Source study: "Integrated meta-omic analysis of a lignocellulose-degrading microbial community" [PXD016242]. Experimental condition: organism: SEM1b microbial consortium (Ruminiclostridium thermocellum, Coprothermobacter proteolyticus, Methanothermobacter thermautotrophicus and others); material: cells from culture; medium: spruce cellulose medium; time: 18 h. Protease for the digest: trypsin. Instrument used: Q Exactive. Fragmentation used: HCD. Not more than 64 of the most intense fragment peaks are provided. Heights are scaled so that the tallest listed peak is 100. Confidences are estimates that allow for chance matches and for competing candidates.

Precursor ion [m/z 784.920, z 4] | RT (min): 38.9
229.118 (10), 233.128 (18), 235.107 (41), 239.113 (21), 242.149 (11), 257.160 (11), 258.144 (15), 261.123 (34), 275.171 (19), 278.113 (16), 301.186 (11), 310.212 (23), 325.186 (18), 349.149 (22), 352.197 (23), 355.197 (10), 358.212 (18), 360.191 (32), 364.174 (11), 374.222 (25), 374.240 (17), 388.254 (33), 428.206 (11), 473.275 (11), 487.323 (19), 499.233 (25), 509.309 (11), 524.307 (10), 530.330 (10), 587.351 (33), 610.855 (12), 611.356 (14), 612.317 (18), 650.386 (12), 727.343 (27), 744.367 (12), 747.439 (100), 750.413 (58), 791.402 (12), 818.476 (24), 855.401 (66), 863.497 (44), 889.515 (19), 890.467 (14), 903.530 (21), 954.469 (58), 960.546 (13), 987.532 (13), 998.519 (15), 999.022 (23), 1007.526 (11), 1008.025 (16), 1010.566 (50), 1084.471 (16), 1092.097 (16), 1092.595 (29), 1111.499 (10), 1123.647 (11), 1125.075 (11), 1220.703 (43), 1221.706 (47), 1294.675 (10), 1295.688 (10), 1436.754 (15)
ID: THLM(+15.99)LDQVPLVVDVAHGATYAAAPYVLQK (very high)
Modifications: oxidation on M4; Cleavages seen: 17 of 28; Protein match: Phosphoglucosamine mutase (glmM, B5Y9E8); Protein positions: 167-195; Organism: Coprothermobacter proteolyticus
Identified fragments: 229.118 = int(LD), 233.128 = int(PY-28), 235.107 = int(YA), 239.113 = b2, 242.149 = int(LQ), 257.160 = y2-18, 258.144 = y2-17, 261.123 = int(PY), 275.171 = y2, 310.212 = int(VPL), 325.186 = int(QVP), 352.197 = b3, 360.191 = int(PYV), 364.174 = b6(2+), 374.222 = y6(2+), 388.254 = y3, 428.206 = b7(2+), 473.275 = int(PYVL), 487.323 = y4, 499.233 = b4, 524.307 = int(PLVVD), 612.317 = b5, 650.386 = y5, 727.343 = b6, 747.439 = y6, 791.402 = b7-64, 818.476 = y7, 855.401 = b7, 889.515 = y8, 890.467 = b8-64, 954.469 = b8, 960.546 = y9, 998.519 = b19-18(2+), 999.022 = b19-18(2+) 13C, 1007.526 = b19(2+), 1008.025 = b19(2+) 13C, 1092.097 = y21(2+), 1092.595 = y21(2+) 13C, 1295.688 = y12